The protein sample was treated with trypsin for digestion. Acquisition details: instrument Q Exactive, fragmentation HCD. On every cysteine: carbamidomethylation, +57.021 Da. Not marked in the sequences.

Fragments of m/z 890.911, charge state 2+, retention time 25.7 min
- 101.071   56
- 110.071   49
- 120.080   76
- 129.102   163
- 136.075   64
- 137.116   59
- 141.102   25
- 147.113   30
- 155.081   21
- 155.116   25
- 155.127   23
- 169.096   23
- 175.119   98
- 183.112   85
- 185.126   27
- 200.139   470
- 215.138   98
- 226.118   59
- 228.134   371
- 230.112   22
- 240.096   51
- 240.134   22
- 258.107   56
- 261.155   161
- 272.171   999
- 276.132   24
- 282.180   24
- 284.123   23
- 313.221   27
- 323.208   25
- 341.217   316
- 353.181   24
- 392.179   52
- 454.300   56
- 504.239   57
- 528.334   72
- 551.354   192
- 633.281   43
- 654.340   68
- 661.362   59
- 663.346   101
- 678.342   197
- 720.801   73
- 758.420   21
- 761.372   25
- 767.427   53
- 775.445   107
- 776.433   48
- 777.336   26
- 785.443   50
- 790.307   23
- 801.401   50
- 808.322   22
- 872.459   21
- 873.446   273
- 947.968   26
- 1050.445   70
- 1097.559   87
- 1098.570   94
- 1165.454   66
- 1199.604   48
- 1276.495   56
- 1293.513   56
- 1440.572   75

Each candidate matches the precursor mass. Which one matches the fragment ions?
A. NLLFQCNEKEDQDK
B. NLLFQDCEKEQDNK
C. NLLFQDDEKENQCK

B. Compare the matched b and y ions: 6 for A, 11 for B and 7 for C.

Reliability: 99%
Matched peaks: 101.071: imm(Q) | 120.080: imm(F) | 129.102: y_1-H2O+ | 147.113: y_1+ | 200.139: a_2+ | 228.134: b_2+ | 261.155: y_2+ | 313.221: a_3+ | 323.208: b_3-H2O+ | 341.217: b_3+ | 504.239: y_4+ | 633.281: y_5+ | 720.801: y_11++ | 761.372: y_6+ | 777.336: y_12++ | 1050.445: y_8+ | 1276.495: y_10-NH3+ | 1293.513: y_10+